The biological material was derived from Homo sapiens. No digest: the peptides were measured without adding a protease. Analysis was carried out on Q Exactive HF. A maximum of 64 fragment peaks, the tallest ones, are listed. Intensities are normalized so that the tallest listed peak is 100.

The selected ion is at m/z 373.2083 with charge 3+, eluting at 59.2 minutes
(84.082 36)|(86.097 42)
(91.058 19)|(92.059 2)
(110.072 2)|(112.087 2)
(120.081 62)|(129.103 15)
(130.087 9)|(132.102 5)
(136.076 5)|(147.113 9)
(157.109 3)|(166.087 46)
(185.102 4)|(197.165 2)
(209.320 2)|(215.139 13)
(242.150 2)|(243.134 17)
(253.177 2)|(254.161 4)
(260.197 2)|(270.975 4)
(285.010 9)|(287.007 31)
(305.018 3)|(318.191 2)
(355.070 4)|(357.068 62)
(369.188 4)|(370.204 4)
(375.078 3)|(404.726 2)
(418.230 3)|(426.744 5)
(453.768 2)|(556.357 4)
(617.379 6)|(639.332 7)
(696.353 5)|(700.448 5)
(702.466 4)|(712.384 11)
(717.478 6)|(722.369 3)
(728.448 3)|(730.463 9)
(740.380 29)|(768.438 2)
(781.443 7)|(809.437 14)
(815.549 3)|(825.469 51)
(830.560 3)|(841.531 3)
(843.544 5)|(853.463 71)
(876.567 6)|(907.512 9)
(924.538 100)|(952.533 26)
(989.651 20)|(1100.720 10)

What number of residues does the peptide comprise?
It contains 10 residues.

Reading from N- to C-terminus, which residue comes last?
It is phenylalanine (F).

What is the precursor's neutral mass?
1116.603 Da = 3 × (m/z − 1.00728).

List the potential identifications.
{"RPDGGRTLVF": "99%"}

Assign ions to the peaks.
924.54 [a9]; 853.46 [b8]; 120.08 [immonium F]; 825.47 [a8]; 166.09 [y1]; 86.10 [immonium L/I]; 740.38 [b7]; 952.53 [b9]; 712.38 [a7]; 639.33 [b6]; 617.38 [y5-H2O]; 254.16 [b2]; 369.19 [b3]; 722.37 [b7-H2O]; 418.23 [b8-H2O^2]; 112.09 [immonium R-NH3]

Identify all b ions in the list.
b2, b3, b6, b7, b8 and b9.

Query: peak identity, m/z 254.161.
For m/z 254.161, the assignment is b2: the first 2 residues (RP), charge 1+.

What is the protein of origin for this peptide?
E3 ubiquitin-protein ligase NEURL1B (NEURL1B, A8MQ27), residues 303 to 312.